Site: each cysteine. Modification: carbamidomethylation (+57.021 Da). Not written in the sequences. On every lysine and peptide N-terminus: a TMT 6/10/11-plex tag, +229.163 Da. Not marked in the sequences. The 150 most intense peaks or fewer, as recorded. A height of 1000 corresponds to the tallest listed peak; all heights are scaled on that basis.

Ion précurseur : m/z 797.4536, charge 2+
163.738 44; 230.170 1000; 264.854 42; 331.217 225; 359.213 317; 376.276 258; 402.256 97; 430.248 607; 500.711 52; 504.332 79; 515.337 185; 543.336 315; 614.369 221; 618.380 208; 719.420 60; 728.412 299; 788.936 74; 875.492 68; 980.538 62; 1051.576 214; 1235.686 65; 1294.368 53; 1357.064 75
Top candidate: EAIANFTNQK
Confidence: 99%
Calculated mass: 1592.8928 Da
Precursor error: -0.1 ppm
Protein: BMP-2-inducible protein kinase (BMP2K, Q9NSY1)
Species: Homo sapiens
Observed mass: 1592.893 Da
Matched peaks: tag ion (230.170); a1 (331.217); b1 (359.213); y1 (376.276); a2 (402.256); b2 (430.248); y2 (504.332); a3 (515.337); b3 (543.336); b4 (614.369); y3 (618.380); y4 (719.420); b5 (728.412); precursor-NH3++ (788.936); b6 (875.492); y6 (980.538); y7 (1051.576); y9 (1235.686)

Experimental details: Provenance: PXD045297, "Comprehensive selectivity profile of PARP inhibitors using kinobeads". Source organism: Homo sapiens. Kinobeads competition pull-down with PARP inhibitors (olaparib, talazoparib, niraparib) in a lysate mix of human cell lines and placenta, in a 9-point dose-response with TMT quantification. The aim is to find kinase off-targets of each inhibitor. The peptides come from proteins digested with trypsin.